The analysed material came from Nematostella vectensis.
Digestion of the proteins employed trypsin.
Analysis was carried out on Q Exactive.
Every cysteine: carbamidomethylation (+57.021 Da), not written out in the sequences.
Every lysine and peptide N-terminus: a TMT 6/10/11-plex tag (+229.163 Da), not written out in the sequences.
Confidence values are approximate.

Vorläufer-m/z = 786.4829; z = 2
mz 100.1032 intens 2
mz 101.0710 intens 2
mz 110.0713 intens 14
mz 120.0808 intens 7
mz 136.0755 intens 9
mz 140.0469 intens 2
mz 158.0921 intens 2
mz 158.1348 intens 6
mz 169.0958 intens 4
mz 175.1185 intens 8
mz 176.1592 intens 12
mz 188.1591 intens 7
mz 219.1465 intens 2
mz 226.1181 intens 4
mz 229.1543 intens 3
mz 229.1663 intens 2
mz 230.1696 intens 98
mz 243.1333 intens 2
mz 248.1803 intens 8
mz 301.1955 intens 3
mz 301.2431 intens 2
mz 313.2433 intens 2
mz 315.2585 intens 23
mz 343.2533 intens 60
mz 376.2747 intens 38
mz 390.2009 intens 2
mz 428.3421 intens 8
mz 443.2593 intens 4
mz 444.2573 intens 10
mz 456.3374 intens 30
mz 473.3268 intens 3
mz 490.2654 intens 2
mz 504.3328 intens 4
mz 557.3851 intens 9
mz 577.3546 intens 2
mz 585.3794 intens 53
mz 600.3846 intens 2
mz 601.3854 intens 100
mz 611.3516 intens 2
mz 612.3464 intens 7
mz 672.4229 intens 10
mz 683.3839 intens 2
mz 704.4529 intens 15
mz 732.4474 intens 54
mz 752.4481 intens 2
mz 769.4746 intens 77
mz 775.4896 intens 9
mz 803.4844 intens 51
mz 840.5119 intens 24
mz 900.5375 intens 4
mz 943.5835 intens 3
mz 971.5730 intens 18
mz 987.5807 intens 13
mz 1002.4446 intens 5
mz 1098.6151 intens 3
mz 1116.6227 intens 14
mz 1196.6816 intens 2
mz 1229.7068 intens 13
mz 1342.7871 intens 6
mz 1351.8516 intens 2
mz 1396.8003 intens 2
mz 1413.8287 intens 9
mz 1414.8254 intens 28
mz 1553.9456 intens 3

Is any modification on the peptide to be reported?
None.

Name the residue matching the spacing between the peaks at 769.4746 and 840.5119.
Delta = 71.0373; match: alanine (A) (residue mass 71.0371).

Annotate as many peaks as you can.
[(376.2747, "y1+"), (504.3328, "y2+"), (601.3854, "y3+"), (672.4229, "y4+"), (769.4746, "y5+"), (840.5119, "y6+"), (987.5807, "y7+"), (1116.6227, "y8+"), (1229.7068, "y9+"), (343.2533, "b1+"), (456.3374, "b2+"), (585.3794, "b3+"), (732.4474, "b4+"), (803.4844, "b5+"), (900.5375, "b6+"), (971.5730, "b7+"), (1196.6816, "b9+"), (752.4481, "y5-NH3+"), (1098.6151, "y8-H2O+"), (315.2585, "a1+"), (428.3421, "a2+"), (557.3851, "a3+"), (704.4529, "a4+"), (775.4896, "a5+"), (943.5835, "a7+"), (169.0958, "internal AP"), (226.1181, "internal PQ"), (243.1333, "internal IE"), (390.2009, "internal IEF"), (101.0710, "immonium Q"), (120.0808, "immonium F"), (230.1696, "intact tag")]

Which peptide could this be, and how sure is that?
LIEFAPAPQK [0.99]

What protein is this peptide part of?
UTP--glucose-1-phosphate uridylyltransferase (NEMVEDRAFT_v1g178554, A7RIW3), residues 35 to 44.

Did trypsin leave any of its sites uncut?
No missed cleavages.

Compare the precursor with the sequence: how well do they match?
Calc. m/z 786.4817, error +1.5 ppm.

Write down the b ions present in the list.
b1, b2, b3, b4, b5, b6, b7 and b9.